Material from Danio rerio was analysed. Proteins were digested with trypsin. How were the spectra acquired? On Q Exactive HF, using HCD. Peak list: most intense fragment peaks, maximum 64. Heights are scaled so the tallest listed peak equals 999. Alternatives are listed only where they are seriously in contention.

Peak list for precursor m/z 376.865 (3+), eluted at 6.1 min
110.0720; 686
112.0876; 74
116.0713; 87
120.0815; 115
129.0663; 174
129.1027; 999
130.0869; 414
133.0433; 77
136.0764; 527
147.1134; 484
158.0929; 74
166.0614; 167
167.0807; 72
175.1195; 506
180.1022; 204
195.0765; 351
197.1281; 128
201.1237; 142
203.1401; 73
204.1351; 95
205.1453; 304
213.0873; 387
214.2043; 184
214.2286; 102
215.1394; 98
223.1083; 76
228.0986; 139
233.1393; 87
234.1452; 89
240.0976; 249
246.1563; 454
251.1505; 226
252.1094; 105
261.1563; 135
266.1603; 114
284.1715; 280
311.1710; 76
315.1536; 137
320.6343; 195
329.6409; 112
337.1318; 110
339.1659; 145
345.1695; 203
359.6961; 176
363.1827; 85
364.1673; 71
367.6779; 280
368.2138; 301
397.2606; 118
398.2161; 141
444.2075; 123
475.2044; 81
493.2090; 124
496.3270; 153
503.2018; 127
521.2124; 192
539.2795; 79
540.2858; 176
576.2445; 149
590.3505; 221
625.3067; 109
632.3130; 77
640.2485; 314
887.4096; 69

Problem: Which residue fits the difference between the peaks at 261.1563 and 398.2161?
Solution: With a residue mass of 137.0589, histidine (H) matches the gap of 137.0598.

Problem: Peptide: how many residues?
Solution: The peptide has 9 residues.

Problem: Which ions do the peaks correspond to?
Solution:
| m/z | ion |
|---|---|
| 147.1134 | y1 |
| 261.1563 | y2 |
| 398.2161 | y3 |
| 887.4096 | y7 |
| 444.2075 | y7²⁺ |
| 632.3130 | b5 |
| 129.1027 | y1-H2O |
| 130.0869 | y1-NH3 |
| 110.0720 | imm(H) |
| 133.0433 | imm(C(cam)) |

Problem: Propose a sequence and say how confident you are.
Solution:
1) KLC[Carbamidomethyl]ETVHNK (0.98)

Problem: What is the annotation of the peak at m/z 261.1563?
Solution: What appears at m/z 261.1563 is y2, namely the last 2 residues (NK), charge 1+.

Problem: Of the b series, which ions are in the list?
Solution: b5.